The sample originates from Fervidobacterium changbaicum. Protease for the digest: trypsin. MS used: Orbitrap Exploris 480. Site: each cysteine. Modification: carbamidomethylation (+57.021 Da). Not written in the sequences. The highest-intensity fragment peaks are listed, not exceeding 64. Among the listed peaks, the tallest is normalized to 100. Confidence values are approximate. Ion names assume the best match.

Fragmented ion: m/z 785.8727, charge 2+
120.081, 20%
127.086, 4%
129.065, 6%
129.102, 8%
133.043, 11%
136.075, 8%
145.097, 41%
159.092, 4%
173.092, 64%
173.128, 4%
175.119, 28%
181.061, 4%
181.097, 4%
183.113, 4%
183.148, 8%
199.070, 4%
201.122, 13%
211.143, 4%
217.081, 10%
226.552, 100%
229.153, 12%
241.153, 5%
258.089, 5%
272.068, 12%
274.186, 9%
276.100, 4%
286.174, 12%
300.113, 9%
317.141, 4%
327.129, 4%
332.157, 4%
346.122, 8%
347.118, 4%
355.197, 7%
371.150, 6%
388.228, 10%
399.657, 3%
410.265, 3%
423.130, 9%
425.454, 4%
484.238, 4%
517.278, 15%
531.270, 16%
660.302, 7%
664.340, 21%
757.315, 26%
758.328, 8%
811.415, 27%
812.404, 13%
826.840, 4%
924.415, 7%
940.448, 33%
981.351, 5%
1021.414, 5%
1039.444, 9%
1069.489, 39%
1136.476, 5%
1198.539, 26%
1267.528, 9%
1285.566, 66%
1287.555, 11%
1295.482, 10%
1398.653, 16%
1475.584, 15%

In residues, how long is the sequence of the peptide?
Length: 13 residues.

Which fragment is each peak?
175.12 y1 +R, 274.19 y2 +V, 388.23 y3 +N, 517.28 y4 +E, 664.34 y5 +F, 811.42 y6 +F, 940.45 y7 +E, 1069.49 y8 +E, 1198.54 y9 +E, 1285.57 y10 +S, 1398.65 y11 +L, 173.09 b2 +TA, 286.17 b3 +L, 355.20 b4-H2O, 484.24 b5-H2O, 145.10 a2, 173.13 internal LS-CO, 183.11 internal LS-H2O, 199.07 internal SE-H2O, 201.12 internal LS, 217.08 internal SE, 346.12 internal SEE, 120.08 Imm-F

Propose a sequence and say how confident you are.
TALSEEEFFENVR
Certainty: 99%

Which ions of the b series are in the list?
b2 and b3.